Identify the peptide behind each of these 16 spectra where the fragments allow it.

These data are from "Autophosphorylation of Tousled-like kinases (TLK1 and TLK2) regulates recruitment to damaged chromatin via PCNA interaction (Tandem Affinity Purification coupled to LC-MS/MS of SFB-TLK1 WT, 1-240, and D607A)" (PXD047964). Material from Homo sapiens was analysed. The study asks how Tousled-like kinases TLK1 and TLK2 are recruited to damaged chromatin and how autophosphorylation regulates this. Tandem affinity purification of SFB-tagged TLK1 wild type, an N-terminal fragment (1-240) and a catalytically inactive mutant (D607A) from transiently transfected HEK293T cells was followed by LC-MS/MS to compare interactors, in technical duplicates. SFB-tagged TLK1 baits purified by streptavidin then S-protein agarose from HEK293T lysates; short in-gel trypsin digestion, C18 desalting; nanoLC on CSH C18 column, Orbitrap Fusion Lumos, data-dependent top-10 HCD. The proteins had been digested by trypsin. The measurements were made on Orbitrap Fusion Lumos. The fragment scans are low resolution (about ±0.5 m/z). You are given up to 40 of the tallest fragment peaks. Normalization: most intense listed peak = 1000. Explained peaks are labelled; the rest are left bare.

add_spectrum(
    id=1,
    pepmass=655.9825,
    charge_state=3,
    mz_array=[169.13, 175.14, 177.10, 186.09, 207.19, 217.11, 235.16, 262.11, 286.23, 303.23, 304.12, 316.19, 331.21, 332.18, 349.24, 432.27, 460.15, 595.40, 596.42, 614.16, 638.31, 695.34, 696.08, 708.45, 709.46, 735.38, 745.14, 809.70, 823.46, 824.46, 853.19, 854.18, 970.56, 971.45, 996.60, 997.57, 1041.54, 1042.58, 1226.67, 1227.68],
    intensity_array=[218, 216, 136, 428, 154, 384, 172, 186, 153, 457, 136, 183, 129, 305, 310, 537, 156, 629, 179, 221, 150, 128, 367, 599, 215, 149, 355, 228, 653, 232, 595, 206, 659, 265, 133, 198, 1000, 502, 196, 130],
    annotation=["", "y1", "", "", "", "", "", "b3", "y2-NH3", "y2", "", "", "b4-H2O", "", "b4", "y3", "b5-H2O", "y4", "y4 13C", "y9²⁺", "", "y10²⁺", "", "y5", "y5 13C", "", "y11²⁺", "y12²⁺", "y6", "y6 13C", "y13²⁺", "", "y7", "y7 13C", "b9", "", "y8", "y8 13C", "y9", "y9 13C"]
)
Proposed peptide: GGFSEVYK(cam)AFDLYEQR (prob. 0.90)
Theoretical neutral mass: 1964.9268 Da
Error: -0.6 ppm
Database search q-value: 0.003
Neutral mass: 1964.926 Da
Order not fixed by the main ion series: G1-F3

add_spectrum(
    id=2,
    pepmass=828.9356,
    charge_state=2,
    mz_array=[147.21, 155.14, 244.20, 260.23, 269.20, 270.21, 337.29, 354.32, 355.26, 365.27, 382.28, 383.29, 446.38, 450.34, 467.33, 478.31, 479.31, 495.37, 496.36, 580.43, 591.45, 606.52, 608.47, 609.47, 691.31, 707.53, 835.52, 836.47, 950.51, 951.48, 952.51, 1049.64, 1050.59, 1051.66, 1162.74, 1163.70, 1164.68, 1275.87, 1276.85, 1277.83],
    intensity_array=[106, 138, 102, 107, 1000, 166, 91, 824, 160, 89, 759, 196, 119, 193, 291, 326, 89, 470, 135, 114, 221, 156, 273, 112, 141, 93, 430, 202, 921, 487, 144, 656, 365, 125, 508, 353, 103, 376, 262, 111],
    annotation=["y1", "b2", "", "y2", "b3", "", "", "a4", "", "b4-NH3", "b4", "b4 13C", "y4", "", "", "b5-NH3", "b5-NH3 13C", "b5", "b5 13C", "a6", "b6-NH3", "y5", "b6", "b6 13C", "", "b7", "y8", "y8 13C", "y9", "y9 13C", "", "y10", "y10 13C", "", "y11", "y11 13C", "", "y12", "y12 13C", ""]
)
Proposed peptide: PGNILLVDGTAC(cam)GEIK (prob. 0.99)
Theoretical neutral mass: 1655.8553 Da
Error: +0.8 ppm
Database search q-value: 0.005
Neutral mass: 1655.857 Da
Order not fixed by the main ion series: P1-G2, G9-A11, G13-E14

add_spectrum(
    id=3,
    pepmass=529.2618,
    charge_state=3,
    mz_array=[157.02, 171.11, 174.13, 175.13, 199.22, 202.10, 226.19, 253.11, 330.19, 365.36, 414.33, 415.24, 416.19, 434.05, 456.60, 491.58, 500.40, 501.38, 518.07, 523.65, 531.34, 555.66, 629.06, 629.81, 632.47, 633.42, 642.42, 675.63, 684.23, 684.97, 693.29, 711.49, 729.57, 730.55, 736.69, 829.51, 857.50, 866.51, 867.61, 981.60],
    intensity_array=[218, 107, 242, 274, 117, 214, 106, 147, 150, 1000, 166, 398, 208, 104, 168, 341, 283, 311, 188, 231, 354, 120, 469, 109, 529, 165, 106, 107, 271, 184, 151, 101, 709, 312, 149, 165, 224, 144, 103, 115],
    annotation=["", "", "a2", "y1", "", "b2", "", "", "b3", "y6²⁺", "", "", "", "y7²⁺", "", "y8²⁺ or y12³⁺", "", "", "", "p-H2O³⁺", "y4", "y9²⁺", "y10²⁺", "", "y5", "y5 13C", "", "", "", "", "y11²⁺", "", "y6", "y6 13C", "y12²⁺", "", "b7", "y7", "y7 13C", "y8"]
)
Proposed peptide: NSQFKDHPTLNER (prob. 0.99)
Theoretical neutral mass: 1584.7645 Da
Error: -0.6 ppm
Neutral mass: 1584.764 Da
Order not fixed by the main ion series: L10-E12

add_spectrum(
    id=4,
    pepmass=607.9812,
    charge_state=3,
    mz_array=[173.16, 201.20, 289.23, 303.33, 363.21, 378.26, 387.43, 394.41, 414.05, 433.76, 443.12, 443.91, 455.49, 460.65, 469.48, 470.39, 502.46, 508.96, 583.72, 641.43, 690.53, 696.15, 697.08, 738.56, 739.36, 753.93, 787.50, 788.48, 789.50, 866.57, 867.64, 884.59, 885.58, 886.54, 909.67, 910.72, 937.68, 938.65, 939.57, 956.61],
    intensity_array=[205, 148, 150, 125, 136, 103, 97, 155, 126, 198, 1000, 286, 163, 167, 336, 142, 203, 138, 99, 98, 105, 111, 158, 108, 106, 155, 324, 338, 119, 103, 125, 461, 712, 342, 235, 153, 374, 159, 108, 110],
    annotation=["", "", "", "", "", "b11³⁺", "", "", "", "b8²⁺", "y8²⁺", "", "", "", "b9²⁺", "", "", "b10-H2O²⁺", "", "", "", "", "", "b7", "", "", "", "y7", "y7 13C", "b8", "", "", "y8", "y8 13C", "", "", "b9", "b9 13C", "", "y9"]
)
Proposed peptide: RKPPAMGQAPPATN(deam)EQK (prob. 0.45); RKPPAMGQAPPATNEQ(deam)K (prob. 0.20)
Localization is not certain.
Neutral mass: 1820.922 Da

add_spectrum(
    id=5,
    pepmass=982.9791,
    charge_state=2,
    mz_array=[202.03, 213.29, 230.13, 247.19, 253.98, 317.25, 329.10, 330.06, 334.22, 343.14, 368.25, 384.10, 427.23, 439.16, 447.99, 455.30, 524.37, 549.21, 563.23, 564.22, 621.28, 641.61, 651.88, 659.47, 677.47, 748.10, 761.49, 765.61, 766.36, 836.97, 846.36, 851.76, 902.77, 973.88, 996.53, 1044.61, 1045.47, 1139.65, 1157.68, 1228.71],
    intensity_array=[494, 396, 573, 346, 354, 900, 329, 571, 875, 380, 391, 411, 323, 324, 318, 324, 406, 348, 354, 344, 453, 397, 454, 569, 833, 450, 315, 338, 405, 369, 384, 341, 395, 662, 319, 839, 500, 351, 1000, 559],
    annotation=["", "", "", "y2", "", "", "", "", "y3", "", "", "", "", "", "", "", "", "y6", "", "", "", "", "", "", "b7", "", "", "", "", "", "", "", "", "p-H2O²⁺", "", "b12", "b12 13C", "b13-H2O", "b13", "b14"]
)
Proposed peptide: KSVSTSSPAGAAIASTSGASNN (prob. 0.90)
Theoretical neutral mass: 1963.9447 Da
Error: -0.5 ppm
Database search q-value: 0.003
Neutral mass: 1963.944 Da
Order not fixed by the main ion series: K1-S7, P8-A12, S15-T16, S17-A19

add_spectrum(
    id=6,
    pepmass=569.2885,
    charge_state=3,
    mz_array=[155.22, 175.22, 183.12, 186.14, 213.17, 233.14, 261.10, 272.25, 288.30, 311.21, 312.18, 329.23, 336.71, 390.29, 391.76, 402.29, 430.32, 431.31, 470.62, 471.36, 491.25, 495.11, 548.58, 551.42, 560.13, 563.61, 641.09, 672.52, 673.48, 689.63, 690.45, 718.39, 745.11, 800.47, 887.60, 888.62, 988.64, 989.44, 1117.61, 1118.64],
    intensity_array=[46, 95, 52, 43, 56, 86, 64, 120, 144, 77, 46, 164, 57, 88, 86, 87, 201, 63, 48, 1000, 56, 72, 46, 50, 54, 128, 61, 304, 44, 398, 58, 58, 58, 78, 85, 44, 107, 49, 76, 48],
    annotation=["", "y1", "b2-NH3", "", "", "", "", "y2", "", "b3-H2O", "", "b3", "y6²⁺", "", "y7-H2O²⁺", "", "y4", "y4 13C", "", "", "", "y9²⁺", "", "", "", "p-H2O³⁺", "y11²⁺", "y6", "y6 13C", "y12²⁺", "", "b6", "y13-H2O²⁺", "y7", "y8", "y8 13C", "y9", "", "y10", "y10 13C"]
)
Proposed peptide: KAEPYETSQGK(cam)GTPR (prob. 0.70)
Neutral mass: 1704.844 Da

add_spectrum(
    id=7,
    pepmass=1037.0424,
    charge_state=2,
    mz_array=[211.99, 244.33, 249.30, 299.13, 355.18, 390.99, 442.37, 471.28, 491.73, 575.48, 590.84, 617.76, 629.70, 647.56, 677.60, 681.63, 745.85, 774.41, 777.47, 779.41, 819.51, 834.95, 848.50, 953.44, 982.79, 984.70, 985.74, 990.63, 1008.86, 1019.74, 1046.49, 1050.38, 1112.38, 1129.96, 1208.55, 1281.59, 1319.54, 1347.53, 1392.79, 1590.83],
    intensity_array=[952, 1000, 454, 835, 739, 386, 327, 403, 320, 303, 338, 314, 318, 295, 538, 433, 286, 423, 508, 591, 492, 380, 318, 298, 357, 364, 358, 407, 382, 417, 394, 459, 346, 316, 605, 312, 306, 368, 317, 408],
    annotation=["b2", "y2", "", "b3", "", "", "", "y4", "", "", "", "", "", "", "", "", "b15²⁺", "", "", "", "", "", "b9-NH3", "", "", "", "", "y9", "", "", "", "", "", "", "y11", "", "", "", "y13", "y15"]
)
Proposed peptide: PNSPSPTALAFGDHPIVQPK (prob. 0.99)
Theoretical neutral mass: 2072.0691 Da
Error: +0.6 ppm
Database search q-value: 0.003
Neutral mass: 2072.070 Da
Order not fixed by the main ion series: P1-N2, P4-S5, P6-T7, A8-L9, A10-F11, G12-P15, V17-Q18, P19-K20

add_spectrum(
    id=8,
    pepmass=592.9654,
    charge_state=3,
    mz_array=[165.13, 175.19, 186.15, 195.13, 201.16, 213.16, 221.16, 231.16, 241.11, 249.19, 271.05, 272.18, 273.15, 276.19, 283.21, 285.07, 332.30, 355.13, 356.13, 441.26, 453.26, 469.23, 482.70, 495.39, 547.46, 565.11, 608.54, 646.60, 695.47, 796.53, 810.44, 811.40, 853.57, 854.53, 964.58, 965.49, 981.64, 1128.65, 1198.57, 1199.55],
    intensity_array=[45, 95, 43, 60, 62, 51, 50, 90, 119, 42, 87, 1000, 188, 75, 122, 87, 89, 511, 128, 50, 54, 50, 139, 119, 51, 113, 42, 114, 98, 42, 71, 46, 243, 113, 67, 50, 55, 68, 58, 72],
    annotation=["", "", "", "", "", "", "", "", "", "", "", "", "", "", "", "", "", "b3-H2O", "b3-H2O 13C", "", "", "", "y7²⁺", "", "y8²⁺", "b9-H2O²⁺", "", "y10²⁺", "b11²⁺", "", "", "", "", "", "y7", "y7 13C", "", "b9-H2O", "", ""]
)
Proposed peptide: WVSLTPEE(cam)FDQLQK (prob. 0.15); WVSLTPEEFD(cam)QLQK (prob. 0.15); QGTSGESFFDLLKGYK (prob. 0.10); WVSLTPEEFDQLQK(cam) (prob. 0.05)
Neutral mass: 1775.874 Da

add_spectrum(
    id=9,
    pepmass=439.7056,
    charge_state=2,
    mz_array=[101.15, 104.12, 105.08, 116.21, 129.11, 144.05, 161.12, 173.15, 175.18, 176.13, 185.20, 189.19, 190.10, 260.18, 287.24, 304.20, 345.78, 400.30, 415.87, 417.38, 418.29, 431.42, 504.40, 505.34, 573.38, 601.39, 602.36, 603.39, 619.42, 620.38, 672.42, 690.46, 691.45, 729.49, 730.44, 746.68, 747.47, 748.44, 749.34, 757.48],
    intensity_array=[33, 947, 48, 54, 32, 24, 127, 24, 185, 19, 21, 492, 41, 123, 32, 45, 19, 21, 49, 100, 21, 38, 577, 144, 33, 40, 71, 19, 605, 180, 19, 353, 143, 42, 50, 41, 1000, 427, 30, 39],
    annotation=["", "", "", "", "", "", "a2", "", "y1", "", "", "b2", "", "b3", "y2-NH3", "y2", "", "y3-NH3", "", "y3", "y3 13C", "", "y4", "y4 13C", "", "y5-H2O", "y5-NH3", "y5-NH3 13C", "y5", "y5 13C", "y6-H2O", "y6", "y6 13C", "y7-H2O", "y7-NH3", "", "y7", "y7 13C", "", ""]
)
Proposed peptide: MGAN(deam)SLER (prob. 0.90)
Theoretical neutral mass: 877.3964 Da
Error: +0.3 ppm
Neutral mass: 877.397 Da
Order not fixed by the main ion series: none

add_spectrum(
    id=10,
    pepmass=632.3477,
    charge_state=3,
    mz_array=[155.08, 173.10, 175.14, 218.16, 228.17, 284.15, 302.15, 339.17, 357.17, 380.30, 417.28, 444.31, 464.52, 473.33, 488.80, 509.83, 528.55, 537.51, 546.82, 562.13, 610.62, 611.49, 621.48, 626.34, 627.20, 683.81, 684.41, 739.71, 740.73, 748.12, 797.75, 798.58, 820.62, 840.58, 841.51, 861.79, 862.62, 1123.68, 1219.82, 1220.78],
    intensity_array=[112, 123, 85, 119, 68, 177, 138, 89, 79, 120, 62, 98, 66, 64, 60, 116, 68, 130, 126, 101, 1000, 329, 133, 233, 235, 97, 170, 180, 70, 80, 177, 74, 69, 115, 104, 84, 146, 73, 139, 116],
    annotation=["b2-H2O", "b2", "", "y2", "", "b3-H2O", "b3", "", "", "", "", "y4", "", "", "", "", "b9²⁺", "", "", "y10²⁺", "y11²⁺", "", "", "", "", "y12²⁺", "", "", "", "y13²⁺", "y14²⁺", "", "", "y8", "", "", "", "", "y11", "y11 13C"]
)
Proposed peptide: ATEVQFPPK(cam)PVVTPEAK (prob. 0.70)
Neutral mass: 1894.021 Da

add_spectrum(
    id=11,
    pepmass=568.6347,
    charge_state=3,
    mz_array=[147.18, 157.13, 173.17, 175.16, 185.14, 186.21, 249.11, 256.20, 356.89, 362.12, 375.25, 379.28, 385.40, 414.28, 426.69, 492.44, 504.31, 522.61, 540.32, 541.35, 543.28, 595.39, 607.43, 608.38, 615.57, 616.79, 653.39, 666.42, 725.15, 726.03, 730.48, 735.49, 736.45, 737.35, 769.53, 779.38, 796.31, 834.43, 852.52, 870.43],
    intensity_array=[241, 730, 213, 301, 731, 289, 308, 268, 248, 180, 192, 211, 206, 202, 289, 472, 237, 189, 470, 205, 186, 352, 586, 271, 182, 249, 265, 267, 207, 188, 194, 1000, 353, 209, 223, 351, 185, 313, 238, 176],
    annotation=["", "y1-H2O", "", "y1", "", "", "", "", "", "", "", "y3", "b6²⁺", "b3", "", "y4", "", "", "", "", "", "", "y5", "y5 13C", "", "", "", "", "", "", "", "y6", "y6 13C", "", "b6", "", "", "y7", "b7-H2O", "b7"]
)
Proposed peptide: MPK(cam)VQQTVQDLFGR (prob. 0.65); M(cam)PKVQQTVQDLFGR (prob. 0.10)
Localization is not certain.
Neutral mass: 1702.882 Da

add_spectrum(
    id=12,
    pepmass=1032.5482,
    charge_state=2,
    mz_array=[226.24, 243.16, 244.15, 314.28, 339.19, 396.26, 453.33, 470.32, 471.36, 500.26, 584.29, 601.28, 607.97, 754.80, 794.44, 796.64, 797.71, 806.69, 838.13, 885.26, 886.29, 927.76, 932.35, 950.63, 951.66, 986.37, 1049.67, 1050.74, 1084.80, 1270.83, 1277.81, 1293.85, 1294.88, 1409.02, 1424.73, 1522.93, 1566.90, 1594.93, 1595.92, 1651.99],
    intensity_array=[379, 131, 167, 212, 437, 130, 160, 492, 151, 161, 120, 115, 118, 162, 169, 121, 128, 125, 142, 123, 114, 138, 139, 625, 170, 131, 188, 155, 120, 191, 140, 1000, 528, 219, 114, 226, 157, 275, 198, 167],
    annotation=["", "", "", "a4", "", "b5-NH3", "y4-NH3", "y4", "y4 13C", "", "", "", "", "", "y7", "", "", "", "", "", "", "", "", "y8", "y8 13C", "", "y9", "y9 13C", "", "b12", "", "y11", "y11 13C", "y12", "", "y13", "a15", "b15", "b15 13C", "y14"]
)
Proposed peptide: AVNGAENDPFVRPNLPQLL (prob. 0.90)
Theoretical neutral mass: 2063.0800 Da
Error: +0.9 ppm
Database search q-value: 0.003
Neutral mass: 2063.082 Da
Order not fixed by the main ion series: A1-A5, P9-F10, P13-L15, P16-L19

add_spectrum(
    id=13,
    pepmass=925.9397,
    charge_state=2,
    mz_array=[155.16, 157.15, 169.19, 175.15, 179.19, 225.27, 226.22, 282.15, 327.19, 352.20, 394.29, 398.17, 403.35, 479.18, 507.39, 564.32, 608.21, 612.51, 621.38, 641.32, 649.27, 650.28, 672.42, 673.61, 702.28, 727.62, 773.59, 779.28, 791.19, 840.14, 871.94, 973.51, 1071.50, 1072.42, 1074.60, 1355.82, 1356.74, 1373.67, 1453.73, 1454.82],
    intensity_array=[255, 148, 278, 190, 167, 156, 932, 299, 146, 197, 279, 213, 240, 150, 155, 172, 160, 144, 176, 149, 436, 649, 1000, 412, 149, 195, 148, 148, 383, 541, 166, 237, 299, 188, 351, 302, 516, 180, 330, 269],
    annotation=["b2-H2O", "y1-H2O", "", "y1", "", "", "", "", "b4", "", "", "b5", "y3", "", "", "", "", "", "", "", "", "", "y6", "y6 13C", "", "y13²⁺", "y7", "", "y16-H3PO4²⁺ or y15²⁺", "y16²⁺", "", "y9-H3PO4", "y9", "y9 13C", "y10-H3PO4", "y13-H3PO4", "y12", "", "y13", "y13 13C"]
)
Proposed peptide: ATPGAPALTS(ph)MTPTAVER (prob. 0.85); ATPGAPALTSMT(ph)PTAVER (prob. 0.10)
Localization is not certain.
Theoretical neutral mass: 1849.8645 Da
Error: +0.2 ppm
Neutral mass: 1849.865 Da
Order not fixed by the main ion series: A1-T2, P3-G4, A7-T9, S10-M11, P13-A15, V16-E17

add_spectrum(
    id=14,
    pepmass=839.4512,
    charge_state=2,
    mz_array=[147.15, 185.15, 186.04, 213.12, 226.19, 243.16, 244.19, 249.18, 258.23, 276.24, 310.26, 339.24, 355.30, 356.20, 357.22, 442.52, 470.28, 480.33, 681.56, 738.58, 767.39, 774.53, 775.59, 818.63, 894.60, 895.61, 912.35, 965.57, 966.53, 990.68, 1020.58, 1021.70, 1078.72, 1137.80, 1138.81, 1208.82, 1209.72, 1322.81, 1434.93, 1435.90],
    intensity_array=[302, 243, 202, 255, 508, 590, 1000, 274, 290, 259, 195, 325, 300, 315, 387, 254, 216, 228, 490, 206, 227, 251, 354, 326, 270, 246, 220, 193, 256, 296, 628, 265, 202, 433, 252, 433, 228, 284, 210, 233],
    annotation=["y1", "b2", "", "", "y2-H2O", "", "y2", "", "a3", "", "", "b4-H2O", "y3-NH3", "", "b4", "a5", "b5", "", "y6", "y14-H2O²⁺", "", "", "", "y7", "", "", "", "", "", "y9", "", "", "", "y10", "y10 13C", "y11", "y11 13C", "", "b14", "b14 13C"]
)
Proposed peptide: SPTALAFGDHPIVQPK (prob. 0.99)
Theoretical neutral mass: 1676.8886 Da
Error: -0.5 ppm
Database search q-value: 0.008
Neutral mass: 1676.888 Da
Order not fixed by the main ion series: S1-P2, T3-A4, G8-D9, P11-Q14

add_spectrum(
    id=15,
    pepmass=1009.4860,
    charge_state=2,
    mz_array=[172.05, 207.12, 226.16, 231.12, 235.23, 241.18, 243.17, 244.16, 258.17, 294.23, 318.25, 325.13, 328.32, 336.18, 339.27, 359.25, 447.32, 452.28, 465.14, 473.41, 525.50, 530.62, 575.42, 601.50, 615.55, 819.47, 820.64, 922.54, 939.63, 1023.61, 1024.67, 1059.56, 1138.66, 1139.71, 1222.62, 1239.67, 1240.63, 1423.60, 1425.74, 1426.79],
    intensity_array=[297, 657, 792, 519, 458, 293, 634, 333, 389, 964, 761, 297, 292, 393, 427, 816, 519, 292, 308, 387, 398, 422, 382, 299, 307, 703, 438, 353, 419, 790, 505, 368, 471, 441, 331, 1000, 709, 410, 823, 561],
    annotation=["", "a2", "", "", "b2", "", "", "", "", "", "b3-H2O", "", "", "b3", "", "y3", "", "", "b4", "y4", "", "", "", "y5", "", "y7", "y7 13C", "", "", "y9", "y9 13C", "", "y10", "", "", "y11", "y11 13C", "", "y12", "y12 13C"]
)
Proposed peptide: SFTEQWTDGFAFQNLVK (prob. 0.99)
Theoretical neutral mass: 2016.9581 Da
Error: -0.3 ppm
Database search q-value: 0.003
Neutral mass: 2016.957 Da
Order not fixed by the main ion series: S1-F2, G9-F10, A11-F12, L15-K17

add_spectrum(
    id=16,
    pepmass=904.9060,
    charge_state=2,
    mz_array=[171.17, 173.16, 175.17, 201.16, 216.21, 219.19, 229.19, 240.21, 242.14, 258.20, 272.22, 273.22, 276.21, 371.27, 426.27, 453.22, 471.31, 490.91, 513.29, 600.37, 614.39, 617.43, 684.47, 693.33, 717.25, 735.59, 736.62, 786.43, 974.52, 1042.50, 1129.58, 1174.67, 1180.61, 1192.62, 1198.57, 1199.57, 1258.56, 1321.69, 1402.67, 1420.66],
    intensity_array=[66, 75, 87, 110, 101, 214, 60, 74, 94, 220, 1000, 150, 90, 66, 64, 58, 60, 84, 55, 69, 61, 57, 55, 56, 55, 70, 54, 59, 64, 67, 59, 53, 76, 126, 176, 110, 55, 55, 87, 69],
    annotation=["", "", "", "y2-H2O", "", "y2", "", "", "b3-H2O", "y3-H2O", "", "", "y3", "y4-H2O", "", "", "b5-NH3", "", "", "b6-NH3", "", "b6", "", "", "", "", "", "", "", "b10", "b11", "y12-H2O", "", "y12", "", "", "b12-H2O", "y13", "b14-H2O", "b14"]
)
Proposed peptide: ASTNNESSNHSFGSLGSL (prob. 0.90)
Theoretical neutral mass: 1807.7973 Da
Error: +0.1 ppm
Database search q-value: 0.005
Neutral mass: 1807.797 Da
Order not fixed by the main ion series: A1-N5, S7-H10, F12-S14, S17-L18